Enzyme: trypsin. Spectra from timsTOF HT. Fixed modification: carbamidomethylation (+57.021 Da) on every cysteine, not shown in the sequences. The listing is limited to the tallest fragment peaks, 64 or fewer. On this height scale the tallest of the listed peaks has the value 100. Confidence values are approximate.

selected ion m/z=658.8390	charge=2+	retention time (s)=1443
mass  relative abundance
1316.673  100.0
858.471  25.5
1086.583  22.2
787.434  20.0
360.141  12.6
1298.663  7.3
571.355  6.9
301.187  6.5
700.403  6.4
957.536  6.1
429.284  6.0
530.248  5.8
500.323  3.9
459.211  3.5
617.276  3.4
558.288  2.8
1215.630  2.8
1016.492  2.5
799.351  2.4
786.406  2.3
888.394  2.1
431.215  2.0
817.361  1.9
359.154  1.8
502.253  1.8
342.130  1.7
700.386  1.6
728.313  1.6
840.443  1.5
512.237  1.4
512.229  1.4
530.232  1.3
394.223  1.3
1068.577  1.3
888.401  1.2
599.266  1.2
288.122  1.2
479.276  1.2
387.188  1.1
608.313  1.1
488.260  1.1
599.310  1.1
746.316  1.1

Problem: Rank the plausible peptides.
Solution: TEEVASEAAKPGK
Confidence: almost certain
Not ruled out: nothing close

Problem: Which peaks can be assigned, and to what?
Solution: 1316.673 precursor; 858.471 y9; 1086.583 y11; 787.434 y8; 360.141 b3; 571.355 y6; 301.187 y3; 700.403 y7; 957.536 y10; 429.284 y4; 530.248 b5; 500.323 y5; 459.211 b4; 617.276 b6; 1215.630 y12; 1016.492 b10; 799.351 b8-H2O; 888.394 b9; 431.215 a4; 817.361 b8; 359.154 internal-ASEA; 502.253 a5; 342.130 b3-H2O; 728.313 b7-H2O; 512.237 b5-H2O; 394.223 y8^2; 1068.577 y11-H2O; 599.266 b6-H2O; 288.122 internal-ASE; 479.276 y10^2; 387.188 internal-EVAS; 608.313 y12^2; 599.310 y12-H2O^2; 746.316 b7

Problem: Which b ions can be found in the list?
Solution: b3, b4, b5, b6, b7, b8, b9 and b10.

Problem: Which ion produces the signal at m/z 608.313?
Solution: The m/z 608.313 peak is y12^2, meaning the last 12 residues (EEVASEAAKPGK), charge 2+.

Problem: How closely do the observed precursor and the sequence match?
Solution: Theory gives m/z 658.8383; the error is then +1.1 ppm.